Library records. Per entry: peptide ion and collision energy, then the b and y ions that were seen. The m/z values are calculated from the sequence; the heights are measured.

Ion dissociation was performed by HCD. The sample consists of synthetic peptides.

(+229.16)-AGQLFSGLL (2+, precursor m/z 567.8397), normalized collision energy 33
> 132.102/8 <y1>
> 245.186/13 <y2>
> 301.207/2 <b1>
> 302.207/1 <y3>
> 389.239/2 <y4>
> 486.287/37 <b3>
> 599.371/80 <b4>
> 746.440/22 <b5>
> 833.472/17 <b6>
> 834.472/9 <y8>
> 890.493/100 <b7>
> 1003.577/9 <b8>

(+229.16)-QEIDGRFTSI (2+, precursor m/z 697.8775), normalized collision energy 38
> 132.102/5 <y1>
> 219.134/19 <y2>
> 320.182/4 <y3>
> 358.229/32 <b1>
> 464.756/26 <b6 2+>
> 487.271/36 <b2>
> 538.290/2 <b7 2+>
> 588.814/6 <b8 2+>
> 600.355/22 <b3>
> 623.351/3 <y5>
> 632.330/11 <b9 2+>
> 680.373/100 <y6>
> 715.382/82 <b4>
> 772.404/9 <b5>
> 795.400/10 <y7>
> 908.484/10 <y8>
> 1037.526/11 <y9>

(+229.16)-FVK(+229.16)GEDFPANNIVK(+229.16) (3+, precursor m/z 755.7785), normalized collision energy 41
> 376.276/50 <y1>
> 377.239/13 <b1>
> 417.286/3 <b3 2+>
> 445.797/1 <b4 2+>
> 475.344/40 <y2>
> 476.307/3 <b2>
> 567.832/100 <b6 2+>
> 588.428/11 <y3>
> 641.366/18 <b7 2+>
> 689.892/7 <b8 2+>
> 702.471/8 <y4>
> 725.411/6 <b9 2+>
> 782.432/7 <b10 2+>
> 816.514/5 <y5>
> 833.565/2 <b3>
> 839.454/6 <b11 2+>
> 887.551/3 <y6>
> 890.586/1 <b4>
> 895.996/2 <b12 2+>
> 984.604/6 <y7>
> 1019.629/2 <b5>
> 1131.672/2 <y8>
> 1134.656/11 <b6>
> 1281.724/2 <b7>

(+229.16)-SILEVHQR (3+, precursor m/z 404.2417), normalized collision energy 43
> 175.119/36 <y1>
> 220.622/28 <y3 2+>
> 270.156/1 <y4 2+>
> 303.178/35 <y2>
> 317.202/100 <b1>
> 430.286/81 <b2>
> 440.236/29 <y3>
> 539.305/10 <y4>
> 543.370/26 <b3>
> 668.347/4 <y5>
> 672.413/10 <b4>
> 781.432/2 <y6>

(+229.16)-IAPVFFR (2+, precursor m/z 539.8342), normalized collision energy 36
> 175.119/83 <y1>
> 322.187/10 <y2>
> 343.254/60 <b1>
> 414.291/90 <b2>
> 469.256/8 <y3>
> 511.344/12 <b3>
> 610.413/100 <b4>
> 665.377/49 <y5>
> 736.414/73 <y6>
> 757.481/67 <b5>
> 904.549/21 <b6>

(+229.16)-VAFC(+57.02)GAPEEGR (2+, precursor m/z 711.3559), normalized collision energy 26
> 175.119/24 <y1>
> 232.140/73 <y2>
> 329.239/77 <b1>
> 361.183/54 <y3>
> 400.276/31 <b2>
> 547.344/25 <b3>
> 587.278/41 <y5>
> 707.375/14 <b4>
> 715.337/16 <y7>
> 764.396/11 <b5>
> 835.433/74 <b6>
> 875.368/20 <y8>
> 1022.436/41 <y9>
> 1061.529/55 <b8>
> 1093.473/100 <y10>
> 1190.571/64 <b9>
> 1247.593/13 <b10>

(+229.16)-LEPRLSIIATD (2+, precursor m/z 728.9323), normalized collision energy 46
> 134.045/5 <y1>
> 235.092/17 <y2>
> 306.130/1 <y3>
> 343.254/33 <b1>
> 419.771/3 <b5 2+>
> 463.287/22 <b6 2+>
> 472.297/100 <b2>
> 519.829/11 <b7 2+>
> 569.350/6 <b3>
> 576.371/8 <b8 2+>
> 611.890/3 <b9 2+>
> 725.451/3 <b4>
> 838.535/2 <b5>
> 925.567/8 <b6>
> 985.568/37 <y9>
> 1038.651/8 <b7>
> 1114.610/2 <y10>
> 1151.735/2 <b8>

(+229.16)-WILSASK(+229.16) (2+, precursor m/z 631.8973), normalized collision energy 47
> 376.276/25 <y1>
> 416.250/100 <b1>
> 463.308/24 <y2>
> 529.334/35 <b2>
> 534.345/13 <y3>
> 621.377/21 <y4>
> 642.418/14 <b3>
> 729.450/9 <b4>
> 734.461/14 <y5>
> 800.487/2 <b5>
> 847.545/7 <y6>

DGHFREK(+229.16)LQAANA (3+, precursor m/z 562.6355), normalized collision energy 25
> 204.098/35 <y2>
> 275.135/10 <y3>
> 310.115/15 <b3>
> 346.172/5 <y4>
> 457.183/5 <b4>
> 606.838/15 <b8 2+>
> 615.362/10 <y9 2+>
> 670.867/40 <b9 2+>
> 688.896/35 <y10 2+>
> 706.386/45 <b10 2+>
> 741.904/100 <b11 2+>
> 757.425/5 <y11 2+>
> 798.926/20 <b12 2+>

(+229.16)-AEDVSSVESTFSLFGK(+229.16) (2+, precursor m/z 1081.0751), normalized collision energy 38
> 301.207/17 <b1>
> 376.276/23 <y1>
> 430.250/18 <b2>
> 433.297/40 <y2>
> 545.277/100 <b3>
> 580.366/34 <y3>
> 644.345/21 <b4>
> 693.450/11 <y4>
> 731.377/17 <b5>
> 780.482/14 <y5>
> 818.409/20 <b6>
> 917.478/10 <b7>
> 927.550/8 <y6>
> 1028.598/4 <y7>
> 1046.520/12 <b8>
> 1115.630/7 <y8>
> 1133.552/5 <b9>
> 1234.600/3 <b10>
> 1244.672/4 <y9>
> 1343.741/2 <y10>
> 1381.668/1 <b11>
> 1430.773/3 <y11>
> 1468.700/2 <b12>
> 1517.805/2 <y12>
> 1616.873/1 <y13>

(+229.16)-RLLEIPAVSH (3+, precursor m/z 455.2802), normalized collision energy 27
> 156.077/86 <y1>
> 243.109/34 <y2>
> 255.637/8 <y5 2+>
> 342.177/4 <y3>
> 371.245/16 <b4 2+>
> 427.787/19 <b5 2+>
> 476.313/12 <b6 2+>
> 510.267/14 <y5>
> 511.832/78 <b7 2+>
> 561.366/95 <b8 2+>
> 604.882/100 <b9 2+>
> 741.482/4 <b4>
> 854.566/8 <b5>
> 1022.656/12 <b7>

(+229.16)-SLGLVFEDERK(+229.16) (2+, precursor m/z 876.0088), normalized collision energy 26
> 317.202/9 <b1>
> 376.276/20 <y1>
> 430.286/11 <b2>
> 487.308/5 <b3>
> 526.782/1 <y6 2+>
> 532.377/15 <y2>
> 600.392/13 <b4>
> 661.419/100 <y3>
> 688.375/8 <b10 2+>
> 699.460/16 <b5>
> 717.911/3 <y10 2+>
> 776.446/11 <y4>
> 846.529/8 <b6>
> 905.489/4 <y5>
> 975.571/10 <b7>
> 1052.557/15 <y6>
> 1090.598/90 <b8>
> 1151.626/10 <y7>
> 1219.641/13 <b9>
> 1264.710/3 <y8>
> 1321.731/11 <y9>
> 1375.742/9 <b10>
> 1434.815/6 <y10>

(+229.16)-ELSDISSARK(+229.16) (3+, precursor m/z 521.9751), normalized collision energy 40
> 266.692/1 <y2 2+>
> 302.211/3 <y3 2+>
> 345.727/3 <y4 2+>
> 359.213/22 <b1>
> 376.276/32 <y1>
> 389.243/3 <y5 2+>
> 445.785/74 <y6 2+>
> 472.297/11 <b2>
> 503.298/3 <y7 2+>
> 546.814/6 <y8 2+>
> 559.329/8 <b3>
> 594.825/6 <b9 2+>
> 603.356/19 <y9 2+>
> 674.356/100 <b4>
> 777.478/5 <y5>
> 787.440/10 <b5>
> 874.472/4 <b6>
> 890.562/3 <y6>
> 961.504/3 <b7>
> 1005.589/3 <y7>
> 1032.541/3 <b8>
> 1092.621/5 <y8>
> 1205.705/3 <y9>

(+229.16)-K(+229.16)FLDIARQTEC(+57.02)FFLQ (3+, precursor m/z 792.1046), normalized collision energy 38
> 147.076/100 <y1>
> 260.160/45 <y2>
> 294.218/5 <b1 2+>
> 367.752/6 <b2 2+>
> 407.229/2 <y3>
> 424.294/5 <b3 2+>
> 481.807/43 <b4 2+>
> 538.349/3 <b5 2+>
> 573.868/4 <b6 2+>
> 587.428/8 <b1>
> 651.919/11 <b7 2+>
> 715.948/3 <b8 2+>
> 734.497/2 <b2>
> 766.472/5 <b9 2+>
> 830.993/28 <b10 2+>
> 847.581/3 <b3>
> 911.008/64 <b11 2+>
> 962.608/23 <b4>
> 984.542/71 <b12 2+>
> 1058.077/47 <b13 2+>
> 1075.692/2 <b5>
> 1114.619/7 <b14 2+>
> 1412.699/3 <y11>